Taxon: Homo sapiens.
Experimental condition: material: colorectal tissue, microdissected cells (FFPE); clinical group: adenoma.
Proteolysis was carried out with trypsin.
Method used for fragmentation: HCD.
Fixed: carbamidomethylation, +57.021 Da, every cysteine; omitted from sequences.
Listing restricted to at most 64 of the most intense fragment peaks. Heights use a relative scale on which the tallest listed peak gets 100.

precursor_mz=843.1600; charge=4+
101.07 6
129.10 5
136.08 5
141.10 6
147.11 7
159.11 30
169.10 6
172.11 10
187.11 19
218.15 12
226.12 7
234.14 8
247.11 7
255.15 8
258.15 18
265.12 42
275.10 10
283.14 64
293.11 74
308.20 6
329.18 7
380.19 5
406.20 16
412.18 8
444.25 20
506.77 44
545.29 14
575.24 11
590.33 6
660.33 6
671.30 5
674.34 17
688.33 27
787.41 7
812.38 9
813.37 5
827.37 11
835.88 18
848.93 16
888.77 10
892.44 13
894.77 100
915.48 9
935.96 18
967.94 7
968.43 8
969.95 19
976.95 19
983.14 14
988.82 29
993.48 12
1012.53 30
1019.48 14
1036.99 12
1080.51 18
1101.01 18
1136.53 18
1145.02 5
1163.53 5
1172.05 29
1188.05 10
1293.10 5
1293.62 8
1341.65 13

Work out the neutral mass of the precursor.
3368.611 Da = 4 × (m/z − 1.00728).

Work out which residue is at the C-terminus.
Lysine, K.

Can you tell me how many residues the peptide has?
Its length is 32 residues.

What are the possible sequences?
EYIPGQPPLSQSSDSSPTRNSEPAGLETPEAK
Confidence: 99%
Alternatives: nothing close

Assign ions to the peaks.
y26+++ (894.77), b2 (293.11), internal PGQ (283.14), y10++ (506.77), a2 (265.12), y10 (1012.53), y29+++ (988.82), b6 (688.33), y4 (444.25), y21++ (1080.51), y18++ (935.96), y6 (674.34), y16++ (848.93), b3 (406.20), y5 (545.29), y17++ (892.44), y26++ (1341.65), y19++ (993.48), y2 (218.15), y20++ (1036.99), b2-H2O (275.10), y23++ (1188.05), y9 (915.48), y7 (787.41), y3-H2O (329.18), internal QP (226.12), y1 (147.11), internal PPL (308.20), immonium Q (101.07), a6 (660.33), internal PGQPPL (590.33), internal PA-CO (141.10), internal PA (169.10), y1-H2O (129.10), immonium Y (136.08), internal PGQP (380.19), b6-NH3 (671.30)